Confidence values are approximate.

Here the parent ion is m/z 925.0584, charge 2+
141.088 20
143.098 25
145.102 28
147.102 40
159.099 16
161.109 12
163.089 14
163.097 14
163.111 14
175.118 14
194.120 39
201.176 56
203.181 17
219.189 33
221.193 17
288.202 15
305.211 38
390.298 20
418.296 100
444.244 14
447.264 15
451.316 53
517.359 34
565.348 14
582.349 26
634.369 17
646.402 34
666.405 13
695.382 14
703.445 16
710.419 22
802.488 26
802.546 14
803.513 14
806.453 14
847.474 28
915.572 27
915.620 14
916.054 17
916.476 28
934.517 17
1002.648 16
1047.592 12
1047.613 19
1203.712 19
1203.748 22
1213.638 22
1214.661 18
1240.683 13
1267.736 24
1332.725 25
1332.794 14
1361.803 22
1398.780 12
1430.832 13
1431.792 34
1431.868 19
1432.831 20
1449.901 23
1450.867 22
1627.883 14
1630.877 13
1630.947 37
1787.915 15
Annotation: {"451.316": "y1 +K(itraq8)", "582.349": "y2 +M", "710.419": "y3 +Q", "847.474": "y4 +H", "934.517": "y5 +S", "1047.592": "y6 +L", "1332.725": "y9 +EGV", "1431.792": "y10 +V", "418.296": "b1 +(itraq8)-I", "517.359": "b2 +V", "646.402": "b3 +E", "802.488": "b5 +GV", "915.572": "b6 +L", "1267.736": "b9 +SHQ", "634.369": "b9²⁺", "1398.780": "b10 +M", "390.298": "a1", "916.054": "prec-H2O²⁺", "305.211": "cleaved tag"}
Candidates, best first:
1. (itraq8)-IVEGVLSHQMK(itraq8), 0.99
Theoretical neutral mass: 1848.0753 Da
Precursor mass error: +14.6 ppm
Residues the ladder does not order: G4-V5

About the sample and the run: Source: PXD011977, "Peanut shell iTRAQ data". This one is from Arachis hypogaea. Digestion of the proteins employed trypsin. The measurements were made on TripleTOF 5600.